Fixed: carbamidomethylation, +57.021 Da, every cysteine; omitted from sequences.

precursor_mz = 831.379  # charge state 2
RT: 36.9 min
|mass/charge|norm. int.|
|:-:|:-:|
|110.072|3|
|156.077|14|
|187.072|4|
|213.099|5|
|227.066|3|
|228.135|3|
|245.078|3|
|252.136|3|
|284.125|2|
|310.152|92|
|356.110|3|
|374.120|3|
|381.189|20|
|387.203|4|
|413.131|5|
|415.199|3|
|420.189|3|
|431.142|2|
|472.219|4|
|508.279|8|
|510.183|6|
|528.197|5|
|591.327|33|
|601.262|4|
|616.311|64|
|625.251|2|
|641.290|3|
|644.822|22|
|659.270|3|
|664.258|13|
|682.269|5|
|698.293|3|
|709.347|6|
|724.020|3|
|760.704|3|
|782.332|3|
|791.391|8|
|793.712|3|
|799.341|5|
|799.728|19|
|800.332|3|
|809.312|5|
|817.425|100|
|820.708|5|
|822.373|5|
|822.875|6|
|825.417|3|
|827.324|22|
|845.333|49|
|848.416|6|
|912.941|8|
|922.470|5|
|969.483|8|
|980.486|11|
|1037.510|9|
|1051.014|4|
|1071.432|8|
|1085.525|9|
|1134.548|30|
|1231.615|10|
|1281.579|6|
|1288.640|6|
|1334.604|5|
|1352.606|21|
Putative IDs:
1. EDEGPPGYPEPLAPGH (99%)
Matched intensity: 79%; Bond coverage: 12 of 15; Protein match: Transcription factor EB (TFEB, P19484); Precursor neutral mass: 1660.743 Da
Peak labels: 156.077 [y1 +H], 213.099 [y2 +G], 310.152 [y3 +P], 381.189 [y4 +A], 591.327 [y6 +PL], 817.425 [y8 +PE], 980.486 [y9 +Y], 1037.510 [y10 +G], 1231.615 [y12 +PP], 616.311 [y12^2], 1288.640 [y13 +G], 644.822 [y13^2], 709.347 [y14^2 +E], 245.078 [b2 +ED], 374.120 [b3 +E], 431.142 [b4 +G], 528.197 [b5 +P], 625.251 [b6 +P], 682.269 [b7 +G], 845.333 [b8 +Y], 1071.432 [b10 +PE], 1281.579 [b12 +PL], 1352.606 [b13 +A], 227.066 [b2-H2O], 356.110 [b3-H2O], 413.131 [b4-H2O], 510.183 [b5-H2O], 664.258 [b7-H2O], 827.324 [b8-H2O], 1334.604 [b13-H2O], 822.373 [parent-H2O^2], 187.072 [internal-EG], 252.136 [internal-GPP], 284.125 [internal-EGP], 415.199 [internal-PPGY], 508.279 [internal-PEPLA], 110.072 [immonium H], 822.875 [parent-H2O^2 iso1]

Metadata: Origin (species): Homo sapiens. Fragmentation was carried out by HCD.